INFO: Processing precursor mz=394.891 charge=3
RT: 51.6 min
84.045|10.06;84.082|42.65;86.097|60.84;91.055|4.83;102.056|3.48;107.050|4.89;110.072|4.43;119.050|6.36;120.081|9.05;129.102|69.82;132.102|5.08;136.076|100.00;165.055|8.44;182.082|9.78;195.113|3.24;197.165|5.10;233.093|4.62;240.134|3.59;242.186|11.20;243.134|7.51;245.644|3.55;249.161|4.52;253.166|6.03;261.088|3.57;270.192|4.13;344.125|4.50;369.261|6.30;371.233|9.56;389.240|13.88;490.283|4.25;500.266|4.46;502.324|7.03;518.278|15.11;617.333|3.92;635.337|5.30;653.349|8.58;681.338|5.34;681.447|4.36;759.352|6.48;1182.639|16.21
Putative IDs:
- IRM[+15.9949]TYIKEL (high)
Intensity explained: 62% | Bonds covered: 5 of 8 | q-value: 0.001 | Protein match: Glucocorticoid receptor (NR3C1, P04150) | Protein's organism: Homo sapiens | Neutral mass: 1181.651 Da
Assignments:
Imm-Y: 136.076
Imm-L/I: 86.097
Imm-K-NH3: 84.082
b4: 518.278
y3: 389.240
internal-IK: 242.186
Imm-E-H2O: 84.045
y3-H2O: 371.233
a5: 653.349
y2-H2O: 243.134
y4: 502.324
b2-NH3: 253.166
b5: 681.338
y1: 132.102
b4-H2O: 500.266
a4: 490.283
b2: 270.192
Imm-E: 102.056

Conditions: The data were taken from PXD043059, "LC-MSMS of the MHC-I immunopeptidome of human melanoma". The biological source of the sample is Homo sapiens. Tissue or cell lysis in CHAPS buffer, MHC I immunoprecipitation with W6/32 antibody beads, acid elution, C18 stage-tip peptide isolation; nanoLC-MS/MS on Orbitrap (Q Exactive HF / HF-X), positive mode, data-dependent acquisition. Experimental condition: extract: MHC class I immunoprecipitated peptides. No protease was used to prepare these peptides.